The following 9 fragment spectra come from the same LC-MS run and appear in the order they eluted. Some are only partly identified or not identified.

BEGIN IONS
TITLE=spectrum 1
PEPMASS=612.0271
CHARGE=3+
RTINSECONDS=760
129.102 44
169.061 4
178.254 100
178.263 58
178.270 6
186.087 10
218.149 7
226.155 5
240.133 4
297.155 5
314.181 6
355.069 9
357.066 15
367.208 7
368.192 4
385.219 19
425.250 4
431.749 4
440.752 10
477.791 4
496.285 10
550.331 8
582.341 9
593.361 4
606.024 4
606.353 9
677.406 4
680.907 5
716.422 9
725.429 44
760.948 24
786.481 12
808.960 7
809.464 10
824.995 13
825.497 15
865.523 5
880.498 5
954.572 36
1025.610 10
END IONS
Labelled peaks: 218.149 is y2 | 786.481 is y8 | 954.572 is y10 | 477.791 is y10^2 | 1025.610 is y11 | 725.429 is y15^2 | 760.948 is y16^2 | 824.995 is y17^2 | 550.331 is y17^3 | 186.087 is b2 | 314.181 is b3 | 385.219 is b4 | 809.464 is b8 | 880.498 is b9 | 440.752 is b9^2 | 808.960 is b17^2 | 716.422 is y15-H2O^2 | 169.061 is b2-NH3 | 297.155 is b3-NH3 | 367.208 is b4-H2O | 368.192 is b4-NH3 | 431.749 is b9-H2O^2 | 606.024 is p-H2O^3 | 606.353 is p-NH3^3 | 226.155 is internal PK | 240.133 is internal APA | 425.250 is internal QKAP | 496.285 is internal PAQKA | 825.497 is y17^2 M+1
Peptide matches:
* GQKAPAQKAPAPKASGKKA - 90%
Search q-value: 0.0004

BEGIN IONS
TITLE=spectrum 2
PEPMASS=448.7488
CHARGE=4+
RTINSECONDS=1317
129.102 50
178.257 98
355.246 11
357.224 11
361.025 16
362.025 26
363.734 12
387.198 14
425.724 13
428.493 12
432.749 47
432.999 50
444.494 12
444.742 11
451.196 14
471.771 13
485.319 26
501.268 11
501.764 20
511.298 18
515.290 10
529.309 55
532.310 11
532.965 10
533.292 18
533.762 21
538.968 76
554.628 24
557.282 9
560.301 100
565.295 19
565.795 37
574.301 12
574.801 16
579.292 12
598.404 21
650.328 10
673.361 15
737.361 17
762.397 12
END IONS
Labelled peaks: 451.196 is y3 | 579.292 is y4 | 650.328 is y5 | 737.361 is y6 | 425.724 is y7^2 | 533.762 is y9^2 | 560.301 is y14^3 | 357.224 is b3 | 598.404 is b5 | 363.734 is b6^2 | 471.771 is b8^2 | 387.198 is y3-CH4SO | 515.290 is y4-CH4SO | 673.361 is y6-CH4SO | 501.764 is y9-CH4SO^2 | 432.749 is p-CH4SO^4 | 444.494 is p-NH3^4 | 485.319 is internal SRIK | 432.999 is p-CH4SO^4 M+1 | 444.742 is p-NH3^4 M+1
Peptide matches:
* ISRIKQSELSAKM[+15.9949]RE - 99%
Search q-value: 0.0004
Likely also present: RVVSSIEQKTEGAEKK, 4+, precursor 448.00. Ions: 355.246 is b3 | 529.309 is b5 | 532.310 is y5 | 762.397 is y7

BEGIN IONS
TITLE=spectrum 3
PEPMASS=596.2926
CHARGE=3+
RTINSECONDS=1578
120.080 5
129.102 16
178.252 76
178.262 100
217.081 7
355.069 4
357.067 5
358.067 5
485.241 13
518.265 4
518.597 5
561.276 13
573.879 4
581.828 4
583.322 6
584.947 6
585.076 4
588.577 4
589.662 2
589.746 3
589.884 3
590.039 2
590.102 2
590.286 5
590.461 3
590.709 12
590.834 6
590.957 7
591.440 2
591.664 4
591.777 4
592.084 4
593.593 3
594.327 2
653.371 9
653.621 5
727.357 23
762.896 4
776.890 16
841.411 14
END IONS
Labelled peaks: 727.357 is b13^2 | 776.890 is b14^2 | 841.411 is b15^2 | 217.081 is y2-H2O | 590.286 is p-H2O^3 | 120.080 is immonium F
Peptide matches:
* GGKNFHFVHRSADVES - 60%

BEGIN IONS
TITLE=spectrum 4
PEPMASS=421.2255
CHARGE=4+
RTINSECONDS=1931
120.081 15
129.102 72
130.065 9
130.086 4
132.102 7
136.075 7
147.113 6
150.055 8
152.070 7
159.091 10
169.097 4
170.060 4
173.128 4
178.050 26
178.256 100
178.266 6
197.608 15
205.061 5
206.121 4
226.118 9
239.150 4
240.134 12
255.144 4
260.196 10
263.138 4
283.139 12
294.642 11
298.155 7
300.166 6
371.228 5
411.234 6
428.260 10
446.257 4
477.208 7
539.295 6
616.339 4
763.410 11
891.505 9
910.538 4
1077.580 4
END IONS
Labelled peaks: 132.102 is y1 | 763.410 is y7 | 1077.580 is y10 | 539.295 is y10^2 | 136.075 is immonium Y
Peptide matches:
* PGPAAGPGGTRSPRAGYL - 60%

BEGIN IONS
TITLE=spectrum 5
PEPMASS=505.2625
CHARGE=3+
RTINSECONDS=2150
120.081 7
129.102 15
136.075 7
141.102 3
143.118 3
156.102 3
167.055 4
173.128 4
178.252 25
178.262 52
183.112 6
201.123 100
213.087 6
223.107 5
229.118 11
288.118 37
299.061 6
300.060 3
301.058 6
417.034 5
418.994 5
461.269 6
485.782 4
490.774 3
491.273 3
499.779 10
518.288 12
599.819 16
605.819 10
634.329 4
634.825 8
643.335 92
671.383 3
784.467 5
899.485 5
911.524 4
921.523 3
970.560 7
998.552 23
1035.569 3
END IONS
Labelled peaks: 288.118 is y3 | 671.383 is y6 | 784.467 is y7 | 921.523 is y8 | 461.269 is y8^2 | 1035.569 is y9 | 518.288 is y9^2 | 599.819 is y10^2 | 643.335 is y11^2 | 229.118 is b2 | 634.329 is y11-H2O^2 | 634.825 is y11-NH3^2 | 201.123 is a2 | 213.087 is internal PD | 136.075 is immonium Y
Peptide matches:
* DLSYNHLRKVPDG - 99%
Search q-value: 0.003

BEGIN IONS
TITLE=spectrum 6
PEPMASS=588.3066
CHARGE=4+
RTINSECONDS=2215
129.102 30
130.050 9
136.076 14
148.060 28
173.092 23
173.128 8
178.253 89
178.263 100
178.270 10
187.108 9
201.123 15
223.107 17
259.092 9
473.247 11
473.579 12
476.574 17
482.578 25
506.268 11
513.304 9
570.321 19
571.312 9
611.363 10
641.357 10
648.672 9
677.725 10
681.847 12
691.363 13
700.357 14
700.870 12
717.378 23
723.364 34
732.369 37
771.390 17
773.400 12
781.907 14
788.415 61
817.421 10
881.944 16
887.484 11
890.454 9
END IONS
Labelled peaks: 148.060 is y1 | 717.378 is y6 | 788.415 is y7 | 887.484 is y8 | 681.847 is b11^2 | 732.369 is b12^2 | 781.907 is b13^2 | 817.421 is b14^2 | 881.944 is b15^2 | 130.050 is y1-H2O | 259.092 is y2-NH3 | 570.321 is y5-H2O | 571.312 is y5-NH3 | 700.357 is y6-NH3 | 771.390 is y7-NH3 | 723.364 is b12-H2O^2 | 201.123 is a2 | 187.108 is internal VS
Peptide matches:
* EVSRKNPKFM[+15.9949]ETVAEKALQE - 90%
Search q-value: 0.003

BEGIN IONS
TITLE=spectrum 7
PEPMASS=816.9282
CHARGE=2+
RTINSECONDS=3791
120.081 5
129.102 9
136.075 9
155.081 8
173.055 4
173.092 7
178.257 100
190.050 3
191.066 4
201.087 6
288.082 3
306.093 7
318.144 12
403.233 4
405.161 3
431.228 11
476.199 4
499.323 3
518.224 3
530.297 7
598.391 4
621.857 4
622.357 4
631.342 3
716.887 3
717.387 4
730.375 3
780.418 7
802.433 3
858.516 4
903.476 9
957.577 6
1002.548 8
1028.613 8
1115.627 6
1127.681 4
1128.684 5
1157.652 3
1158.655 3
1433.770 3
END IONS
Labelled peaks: 191.066 is y2 | 306.093 is y3 | 405.161 is y4 | 476.199 is y5 | 802.433 is y8 | 903.476 is y9 | 1002.548 is y10 | 1115.627 is y11 | 716.887 is y14^2 | 201.087 is b2 | 518.224 is b5 | 730.375 is b7 | 1157.652 is b11 | 173.055 is y2-H2O | 288.082 is y3-H2O | 631.342 is y12-NH3^2 | 173.092 is a2 | 318.144 is internal PGY | 431.228 is internal PGYL | 530.297 is internal PGYLV | 136.075 is immonium Y | 717.387 is y14^2 M+1 | 1158.655 is b11 M+1
Peptide matches:
* AEPGYLVTKVVAVDGD - 99%
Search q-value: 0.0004

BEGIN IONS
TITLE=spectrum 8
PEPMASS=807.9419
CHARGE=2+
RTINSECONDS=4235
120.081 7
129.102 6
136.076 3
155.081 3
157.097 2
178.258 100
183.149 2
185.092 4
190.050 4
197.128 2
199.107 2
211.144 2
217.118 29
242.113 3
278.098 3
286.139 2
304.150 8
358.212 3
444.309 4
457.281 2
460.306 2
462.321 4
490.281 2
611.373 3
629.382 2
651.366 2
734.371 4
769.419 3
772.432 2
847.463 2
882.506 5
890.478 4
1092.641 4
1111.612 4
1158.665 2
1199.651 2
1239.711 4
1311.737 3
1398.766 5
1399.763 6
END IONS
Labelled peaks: 217.118 is y2 | 304.150 is y3 | 155.081 is b2 | 242.113 is b3 | 1111.612 is b11 | 1311.737 is b13 | 1398.766 is b14 | 199.107 is y2-H2O | 286.139 is y3-H2O | 120.081 is immonium F | 1399.763 is b14 M+1
Peptide matches:
* GPSPVFDIKAVSISPT - 90%
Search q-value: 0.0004
Likely also present: INDKVAQLPLFVSDG, 2+, precursor 808.44. Ions: 278.098 is y3 | 734.371 is y7 | 769.419 is b7 | 882.506 is b8 | 1092.641 is b10 | 1239.711 is b11

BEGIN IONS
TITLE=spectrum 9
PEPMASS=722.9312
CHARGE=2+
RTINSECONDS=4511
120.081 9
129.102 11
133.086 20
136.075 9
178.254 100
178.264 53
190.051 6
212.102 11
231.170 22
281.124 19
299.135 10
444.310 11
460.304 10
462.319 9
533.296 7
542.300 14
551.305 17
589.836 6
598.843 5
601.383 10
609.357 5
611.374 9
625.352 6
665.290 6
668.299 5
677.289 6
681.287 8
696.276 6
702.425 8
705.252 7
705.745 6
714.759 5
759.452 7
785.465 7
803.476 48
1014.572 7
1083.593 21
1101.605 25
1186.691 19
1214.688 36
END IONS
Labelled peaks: 231.170 is y2 | 601.383 is b5 | 702.425 is b6 | 803.476 is b7 | 1014.572 is b9 | 1101.605 is b10 | 551.305 is b10^2 | 1214.688 is b11 | 625.352 is y6-NH3 | 785.465 is b7-H2O | 1083.593 is b10-H2O | 542.300 is b10-H2O^2 | 598.843 is b11-H2O^2 | 1186.691 is a11 | 281.124 is internal PNS-H2O | 299.135 is internal PNS | 120.081 is immonium F
Peptide matches:
* LRFLATTPNSLLV - 99%
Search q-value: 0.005

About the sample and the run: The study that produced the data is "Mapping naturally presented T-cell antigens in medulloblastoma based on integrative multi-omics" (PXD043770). The sample analysed here came from Homo sapiens. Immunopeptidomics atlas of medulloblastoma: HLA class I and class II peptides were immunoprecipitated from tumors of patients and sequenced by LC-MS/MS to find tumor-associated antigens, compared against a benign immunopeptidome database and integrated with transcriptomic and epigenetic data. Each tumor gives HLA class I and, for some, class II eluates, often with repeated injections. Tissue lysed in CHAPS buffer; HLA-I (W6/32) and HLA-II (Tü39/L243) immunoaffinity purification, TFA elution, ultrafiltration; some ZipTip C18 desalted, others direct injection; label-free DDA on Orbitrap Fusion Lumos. Conditions of this sample: material: brain tumor tissue; clinical group: medulloblastoma; extract: HLA class II immunoprecipitation (Tü39 and L243). Keep in mind that nobody digested this sample with a protease before measuring it. Acquired on Orbitrap Fusion Lumos with HCD.